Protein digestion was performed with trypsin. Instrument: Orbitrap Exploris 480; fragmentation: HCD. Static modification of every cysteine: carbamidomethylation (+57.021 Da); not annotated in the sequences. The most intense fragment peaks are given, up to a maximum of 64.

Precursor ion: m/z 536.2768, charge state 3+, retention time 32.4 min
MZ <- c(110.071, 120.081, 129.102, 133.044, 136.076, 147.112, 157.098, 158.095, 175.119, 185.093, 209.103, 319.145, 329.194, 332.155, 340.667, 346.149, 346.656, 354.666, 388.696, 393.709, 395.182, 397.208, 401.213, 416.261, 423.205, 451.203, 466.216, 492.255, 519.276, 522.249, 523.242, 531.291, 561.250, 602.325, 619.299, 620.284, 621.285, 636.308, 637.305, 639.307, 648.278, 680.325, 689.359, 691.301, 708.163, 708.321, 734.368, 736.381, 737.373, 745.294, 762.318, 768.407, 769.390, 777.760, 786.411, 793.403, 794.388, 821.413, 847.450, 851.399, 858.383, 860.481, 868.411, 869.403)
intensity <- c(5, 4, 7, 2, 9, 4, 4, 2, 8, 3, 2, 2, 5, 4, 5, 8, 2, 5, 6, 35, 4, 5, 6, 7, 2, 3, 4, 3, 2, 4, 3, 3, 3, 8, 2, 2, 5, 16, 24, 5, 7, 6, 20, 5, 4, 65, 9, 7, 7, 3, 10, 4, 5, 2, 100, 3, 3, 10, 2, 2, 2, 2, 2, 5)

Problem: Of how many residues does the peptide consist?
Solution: Number of residues: 15.

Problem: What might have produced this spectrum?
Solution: WAHAGNAIPSADQIR (firm)

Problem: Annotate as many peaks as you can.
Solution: imm. H at 110.071, internal PS-CO at 157.098, y1-NH3 at 158.095, y1 at 175.119, internal PS at 185.093, internal AH at 209.103, b6²⁺ at 319.145, b7-NH3²⁺ at 346.149, b7²⁺ at 354.666, y7²⁺ at 393.709, b3 at 395.182, y3 at 416.261, b4 at 466.216, b5 at 523.242, y4 at 531.291, y5 at 602.325, a7 at 680.325, y6 at 689.359, b7-NH3 at 691.301, b7 at 708.321, y7-H2O at 768.407, y7-NH3 at 769.390, y7 at 786.411, b8 at 821.413